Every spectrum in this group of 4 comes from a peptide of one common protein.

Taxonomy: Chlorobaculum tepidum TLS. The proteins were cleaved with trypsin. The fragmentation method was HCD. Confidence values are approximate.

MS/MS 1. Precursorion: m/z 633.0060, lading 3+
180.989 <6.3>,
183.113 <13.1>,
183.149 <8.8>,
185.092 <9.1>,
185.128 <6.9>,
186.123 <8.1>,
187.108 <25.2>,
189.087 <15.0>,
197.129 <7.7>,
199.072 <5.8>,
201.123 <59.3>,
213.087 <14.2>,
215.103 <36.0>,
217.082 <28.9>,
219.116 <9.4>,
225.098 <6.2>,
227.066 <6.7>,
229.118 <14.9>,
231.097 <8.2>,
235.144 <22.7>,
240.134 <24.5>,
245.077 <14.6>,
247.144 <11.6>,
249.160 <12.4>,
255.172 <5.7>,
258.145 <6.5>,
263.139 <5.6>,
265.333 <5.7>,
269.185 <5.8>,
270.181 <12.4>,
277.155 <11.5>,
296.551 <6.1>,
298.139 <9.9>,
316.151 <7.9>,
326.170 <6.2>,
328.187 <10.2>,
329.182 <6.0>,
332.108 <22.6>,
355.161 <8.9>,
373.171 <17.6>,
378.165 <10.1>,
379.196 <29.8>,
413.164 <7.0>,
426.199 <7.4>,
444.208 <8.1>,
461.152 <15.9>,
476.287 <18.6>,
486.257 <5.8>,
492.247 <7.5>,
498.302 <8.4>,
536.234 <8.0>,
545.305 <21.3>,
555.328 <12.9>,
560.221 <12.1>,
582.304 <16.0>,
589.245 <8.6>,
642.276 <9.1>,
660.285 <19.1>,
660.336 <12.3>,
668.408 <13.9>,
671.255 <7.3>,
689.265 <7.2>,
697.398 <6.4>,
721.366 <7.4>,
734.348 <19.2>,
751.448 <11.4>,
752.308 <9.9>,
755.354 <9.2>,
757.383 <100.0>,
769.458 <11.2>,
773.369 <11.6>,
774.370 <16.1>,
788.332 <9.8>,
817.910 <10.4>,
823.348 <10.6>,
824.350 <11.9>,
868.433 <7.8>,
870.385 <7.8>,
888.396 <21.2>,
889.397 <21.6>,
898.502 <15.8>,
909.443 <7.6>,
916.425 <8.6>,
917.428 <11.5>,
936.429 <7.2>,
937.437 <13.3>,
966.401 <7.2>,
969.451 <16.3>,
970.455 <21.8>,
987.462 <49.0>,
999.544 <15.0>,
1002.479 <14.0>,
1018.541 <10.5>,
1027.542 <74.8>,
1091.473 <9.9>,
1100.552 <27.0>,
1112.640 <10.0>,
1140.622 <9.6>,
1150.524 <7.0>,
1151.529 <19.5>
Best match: RLVEGLTEEIPDLQER
Probability correct: 0.99
Annotation: 326.170 -> int(IPD) | 379.196 -> y6^2 | 498.302 -> b4 | 545.305 -> y4 | 555.328 -> b5 | 660.336 -> y5 | 668.408 -> b6 | 751.448 -> b7-18 | 757.383 -> y6 | 769.458 -> b7 | 898.502 -> b8 | 999.544 -> a9 | 1027.542 -> b9 | 1140.622 -> b10

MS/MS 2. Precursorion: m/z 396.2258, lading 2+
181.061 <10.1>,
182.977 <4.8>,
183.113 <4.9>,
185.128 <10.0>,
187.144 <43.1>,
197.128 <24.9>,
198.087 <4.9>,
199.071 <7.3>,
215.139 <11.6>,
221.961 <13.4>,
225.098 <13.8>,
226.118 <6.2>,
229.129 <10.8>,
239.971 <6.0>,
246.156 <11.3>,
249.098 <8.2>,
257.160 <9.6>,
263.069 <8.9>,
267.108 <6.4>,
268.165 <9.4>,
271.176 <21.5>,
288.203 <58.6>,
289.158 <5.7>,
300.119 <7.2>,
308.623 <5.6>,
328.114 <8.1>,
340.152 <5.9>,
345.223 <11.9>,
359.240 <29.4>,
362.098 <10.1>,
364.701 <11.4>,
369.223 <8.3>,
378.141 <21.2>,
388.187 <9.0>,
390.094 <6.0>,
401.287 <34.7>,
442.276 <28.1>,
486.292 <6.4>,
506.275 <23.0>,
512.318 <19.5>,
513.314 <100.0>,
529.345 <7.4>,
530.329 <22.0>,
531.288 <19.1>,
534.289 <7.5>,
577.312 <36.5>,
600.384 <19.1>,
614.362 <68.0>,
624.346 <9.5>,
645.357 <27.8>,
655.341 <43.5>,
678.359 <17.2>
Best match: LTAM[Oxidation]LAR
Probability correct: 0.99
Annotation: 187.144 -> a2 | 197.128 -> b2-18 | 215.139 -> b2 | 229.129 -> y2-17 | 246.156 -> y2 | 257.160 -> y5-64^2 | 268.165 -> b3-18 | 289.158 -> y5^2 | 359.240 -> y3 | 442.276 -> y4-64 | 506.275 -> y4 | 513.314 -> y5-64 | 577.312 -> y5 | 614.362 -> y6-64 | 678.359 -> y6

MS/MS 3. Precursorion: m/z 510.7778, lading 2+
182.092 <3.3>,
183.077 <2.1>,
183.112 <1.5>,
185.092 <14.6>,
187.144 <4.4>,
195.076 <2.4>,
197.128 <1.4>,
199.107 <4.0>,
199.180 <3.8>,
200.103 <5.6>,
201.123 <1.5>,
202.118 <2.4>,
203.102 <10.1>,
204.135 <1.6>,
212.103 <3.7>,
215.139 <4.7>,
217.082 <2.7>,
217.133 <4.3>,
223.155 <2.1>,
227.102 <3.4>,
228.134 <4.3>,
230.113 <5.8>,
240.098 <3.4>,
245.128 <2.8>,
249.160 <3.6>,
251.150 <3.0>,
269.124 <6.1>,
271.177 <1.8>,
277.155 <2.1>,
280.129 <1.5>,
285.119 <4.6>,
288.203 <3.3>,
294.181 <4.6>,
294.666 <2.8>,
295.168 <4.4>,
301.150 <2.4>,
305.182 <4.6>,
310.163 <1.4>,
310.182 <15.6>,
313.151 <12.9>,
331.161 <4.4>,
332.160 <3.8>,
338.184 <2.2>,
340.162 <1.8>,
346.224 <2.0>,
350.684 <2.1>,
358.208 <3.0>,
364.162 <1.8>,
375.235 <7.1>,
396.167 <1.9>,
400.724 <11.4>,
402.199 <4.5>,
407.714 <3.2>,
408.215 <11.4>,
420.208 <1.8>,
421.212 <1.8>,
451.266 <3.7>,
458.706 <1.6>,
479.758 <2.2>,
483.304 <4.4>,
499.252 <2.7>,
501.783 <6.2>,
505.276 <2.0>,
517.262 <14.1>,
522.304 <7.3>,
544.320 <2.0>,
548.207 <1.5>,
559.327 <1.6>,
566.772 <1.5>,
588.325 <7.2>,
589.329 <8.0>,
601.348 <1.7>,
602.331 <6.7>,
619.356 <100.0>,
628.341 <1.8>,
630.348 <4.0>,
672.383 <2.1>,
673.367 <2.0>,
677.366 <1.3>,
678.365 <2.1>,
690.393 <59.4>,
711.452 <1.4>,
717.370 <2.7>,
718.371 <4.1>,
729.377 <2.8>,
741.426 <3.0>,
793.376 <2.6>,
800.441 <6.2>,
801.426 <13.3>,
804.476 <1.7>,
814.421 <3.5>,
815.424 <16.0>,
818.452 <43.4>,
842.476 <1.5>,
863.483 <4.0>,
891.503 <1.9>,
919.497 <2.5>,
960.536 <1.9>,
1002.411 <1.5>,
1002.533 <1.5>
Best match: TTQAPFSLR
Probability correct: 0.99
Annotation: 183.112 -> int(SL-18) | 185.092 -> b2-18 | 200.103 -> int(QA) | 201.123 -> int(SL) | 202.118 -> int(TQ-28) | 203.102 -> b2 | 212.103 -> int(TQ-18) | 217.133 -> int(PF-28) | 230.113 -> int(TQ) | 245.128 -> int(PF) | 271.177 -> y2-17 | 288.203 -> y2 | 301.150 -> int(TQA) | 310.182 -> y5^2 | 313.151 -> b3-18 | 331.161 -> b3 | 332.160 -> int(PFS) | 358.208 -> y3-17 | 375.235 -> y3 | 400.724 -> y7-18^2 | 402.199 -> b4 | 499.252 -> b5 | 505.276 -> y4-17 | 522.304 -> y4 | 601.348 -> y5-18 | 602.331 -> y5-17 | 619.356 -> y5 | 672.383 -> y6-18 | 673.367 -> y6-17 | 690.393 -> y6 | 800.441 -> y7-18 | 801.426 -> y7-17 | 818.452 -> y7 | 919.497 -> y8

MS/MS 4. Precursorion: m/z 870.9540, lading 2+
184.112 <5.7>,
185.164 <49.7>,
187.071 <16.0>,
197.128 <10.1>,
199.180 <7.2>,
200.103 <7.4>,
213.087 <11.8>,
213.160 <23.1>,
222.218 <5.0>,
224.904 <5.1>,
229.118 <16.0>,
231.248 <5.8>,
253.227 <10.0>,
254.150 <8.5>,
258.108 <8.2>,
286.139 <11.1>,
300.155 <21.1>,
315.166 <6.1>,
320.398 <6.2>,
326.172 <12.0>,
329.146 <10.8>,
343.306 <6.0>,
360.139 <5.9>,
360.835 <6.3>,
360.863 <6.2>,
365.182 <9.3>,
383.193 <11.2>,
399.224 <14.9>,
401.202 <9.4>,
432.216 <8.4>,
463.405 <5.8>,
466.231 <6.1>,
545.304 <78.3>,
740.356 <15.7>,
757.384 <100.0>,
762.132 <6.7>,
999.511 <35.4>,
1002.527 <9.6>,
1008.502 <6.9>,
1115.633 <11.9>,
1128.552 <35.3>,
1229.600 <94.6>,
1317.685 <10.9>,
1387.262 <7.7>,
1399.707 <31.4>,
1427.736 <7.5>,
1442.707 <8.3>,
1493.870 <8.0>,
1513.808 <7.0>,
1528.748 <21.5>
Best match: LVEGLTEEIPDLQER
Probability correct: 0.99
Annotation: 185.164 -> a2 | 187.071 -> int(EG) | 213.087 -> int(PD) | 213.160 -> b2 | 229.118 -> int(VE) | 258.108 -> int(QE) | 286.139 -> int(VEG) | 300.155 -> int(EGL) | 326.172 -> int(IPD) | 360.139 -> int(TEE) | 399.224 -> b4 | 401.202 -> int(EGLT) | 432.216 -> y3 | 545.304 -> y4 | 740.356 -> y6-17 | 757.384 -> y6 | 999.511 -> y8 | 1128.552 -> y9 | 1229.600 -> y10 | 1399.707 -> y12 | 1528.748 -> y13

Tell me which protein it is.
site-specific DNA-methyltransferase (adenine-specific) (CT1160, Q8KD94).

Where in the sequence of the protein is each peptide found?
TTQAPFSLR (2-10), RLVEGLTEEIPDLQER (80-95), LVEGLTEEIPDLQER (81-95), LTAMLAR (112-118).

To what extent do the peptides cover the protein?
6% of the protein: 32 of 524 residues.